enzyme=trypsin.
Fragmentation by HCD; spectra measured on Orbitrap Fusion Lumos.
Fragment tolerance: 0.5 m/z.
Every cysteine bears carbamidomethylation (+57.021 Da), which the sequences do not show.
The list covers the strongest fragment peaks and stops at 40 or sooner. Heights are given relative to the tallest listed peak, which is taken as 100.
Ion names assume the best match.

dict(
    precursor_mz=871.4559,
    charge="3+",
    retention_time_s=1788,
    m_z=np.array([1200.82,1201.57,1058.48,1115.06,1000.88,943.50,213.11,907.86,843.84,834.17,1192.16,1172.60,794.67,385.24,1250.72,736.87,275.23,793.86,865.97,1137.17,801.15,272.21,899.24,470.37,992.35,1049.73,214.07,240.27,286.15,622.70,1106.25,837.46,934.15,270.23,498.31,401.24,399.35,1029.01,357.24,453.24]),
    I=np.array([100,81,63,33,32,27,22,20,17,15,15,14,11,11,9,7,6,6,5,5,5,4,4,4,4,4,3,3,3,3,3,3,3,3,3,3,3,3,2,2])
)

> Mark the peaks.
b2 (213.11), b3 (270.23), y2 (275.23), a4 (357.24), b4 (385.24), a5 (470.37), b5 (498.31), y12²⁺ (622.70), y15²⁺ (793.86), y24³⁺ (834.17), y16²⁺ (843.84), y17²⁺ (907.86), y18²⁺ (943.50), y19²⁺ (1000.88), y20²⁺ (1058.48), y21²⁺ (1115.06), y23²⁺ (1200.82)

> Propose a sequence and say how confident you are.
{"LVGDLDDAQVDVERANGVASALEKK": 0.99}